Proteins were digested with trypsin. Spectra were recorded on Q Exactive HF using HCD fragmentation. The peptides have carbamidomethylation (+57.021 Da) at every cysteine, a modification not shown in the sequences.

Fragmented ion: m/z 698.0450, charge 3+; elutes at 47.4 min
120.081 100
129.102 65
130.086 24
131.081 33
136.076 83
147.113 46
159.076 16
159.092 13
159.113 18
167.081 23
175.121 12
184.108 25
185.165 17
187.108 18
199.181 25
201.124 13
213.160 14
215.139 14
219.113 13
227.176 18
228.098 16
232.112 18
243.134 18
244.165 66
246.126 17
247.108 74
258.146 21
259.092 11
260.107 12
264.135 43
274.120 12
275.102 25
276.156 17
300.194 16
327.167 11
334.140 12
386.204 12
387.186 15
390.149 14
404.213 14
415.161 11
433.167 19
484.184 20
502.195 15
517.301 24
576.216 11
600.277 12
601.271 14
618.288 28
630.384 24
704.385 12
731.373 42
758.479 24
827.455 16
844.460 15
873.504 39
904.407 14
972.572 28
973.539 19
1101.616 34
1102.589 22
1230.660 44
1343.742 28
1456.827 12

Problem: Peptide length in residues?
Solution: 18 residues.

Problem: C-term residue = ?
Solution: That is lysine (K).

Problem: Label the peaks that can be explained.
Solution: y1 at 147.113; y2 at 276.156; y3 at 404.213; y4 at 517.301; y5 at 630.384; y6 at 758.479; y7 at 873.504; y8 at 972.572; y9 at 1101.616; y10 at 1230.660; y11 at 1343.742; y12 at 1456.827; y1-H2O at 129.102; y1-NH3 at 130.086; y2-H2O at 258.146; y3-H2O at 386.204; y3-NH3 at 387.186; b2-H2O at 274.120; b2-NH3 at 275.102; b4-NH3 at 433.167; b6-H2O at 618.288; b7-H2O at 731.373; b8-H2O at 844.460; a2 at 264.135; int GT-CO at 131.081; int GT at 159.076; int SV-CO at 159.113; int VL-CO at 185.165; int SV at 187.108; int LL-CO at 199.181; int VL at 213.160; int LE-CO at 215.139; int LL at 227.176; int LE at 243.134; int EE at 259.092; int SVL at 300.194; imm Y at 136.076

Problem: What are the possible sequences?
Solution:
- QYGTSVLLEEVDKLLQEK	high

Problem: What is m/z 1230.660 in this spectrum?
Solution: It is y10 at m/z 1230.660: the last 10 residues (EEVDKLLQEK), charge 1+.

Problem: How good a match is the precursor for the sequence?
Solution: The mass error is +1.5 ppm, as the calculated m/z is 698.0439.